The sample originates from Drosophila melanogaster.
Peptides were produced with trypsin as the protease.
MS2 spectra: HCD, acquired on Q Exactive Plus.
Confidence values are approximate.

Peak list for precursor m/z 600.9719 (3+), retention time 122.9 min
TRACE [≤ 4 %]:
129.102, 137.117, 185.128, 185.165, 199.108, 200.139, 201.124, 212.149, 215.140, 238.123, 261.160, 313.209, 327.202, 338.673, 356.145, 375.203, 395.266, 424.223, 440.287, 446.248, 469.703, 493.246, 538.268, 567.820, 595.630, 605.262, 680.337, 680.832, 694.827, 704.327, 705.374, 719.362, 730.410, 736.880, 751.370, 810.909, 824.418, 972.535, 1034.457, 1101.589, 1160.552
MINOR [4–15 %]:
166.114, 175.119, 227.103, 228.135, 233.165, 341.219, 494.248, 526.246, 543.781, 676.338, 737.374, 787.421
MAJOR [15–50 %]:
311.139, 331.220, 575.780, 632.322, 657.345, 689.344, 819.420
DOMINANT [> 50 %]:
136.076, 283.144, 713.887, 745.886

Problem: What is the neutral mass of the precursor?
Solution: Taking the proton mass 1.00728 off the m/z and then multiplying by 3 gives 1799.894 Da.

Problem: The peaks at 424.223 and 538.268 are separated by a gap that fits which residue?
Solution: Measured gap 114.045 versus residue mass 114.043: a match to asparagine (N).

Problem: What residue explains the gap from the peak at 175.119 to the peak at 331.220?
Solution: The two peaks differ by 156.101; this matches arginine (R), residue mass 156.101.

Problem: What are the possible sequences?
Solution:
- YFLNLVLM[Oxidation]DTEDRR (99%)

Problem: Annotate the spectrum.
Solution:
- 745.89: y12 2+
- 283.14: a2
- 136.08: imm Y
- 713.89: y12-CH4SO 2+
- 689.34: y11 2+
- 311.14: b2
- 819.42: y13 2+
- 657.35: y11-CH4SO 2+
- 575.78: y9 2+
- 331.22: y2
- 632.32: y10 2+
- 787.42: y13-CH4SO 2+
- 543.78: y9-CH4SO 2+
- 526.25: y8 2+
- 228.14: int LN
- 175.12: y1
- 737.37: y12-NH3 2+
- 676.34: y5
- 233.17: int FL-CO
- 166.11: y2 2+
- 341.22: int LNL
- 494.25: y8-CH4SO 2+
- 338.67: y5 2+
- 680.83: y11-NH3 2+
- 424.22: b3
- 440.29: int LNLV
- 736.88: y12-H2O 2+
- 1034.46: y8-NH3
- 446.25: y3
- 327.20: int NLV
- 200.14: int LN-CO
- 261.16: int FL
- 810.91: y13-NH3 2+
- 469.70: y7 2+
- 680.34: y11-H2O 2+
- 375.20: int FLN
- 313.21: y2-H2O
- 538.27: b4

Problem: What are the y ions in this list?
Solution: y1, y2, y3, y5, y7, y8, y9, y10, y11, y12 and y13.

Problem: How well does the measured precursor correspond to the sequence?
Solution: Referenced to the computed m/z of 600.9698, the error is +3.5 ppm.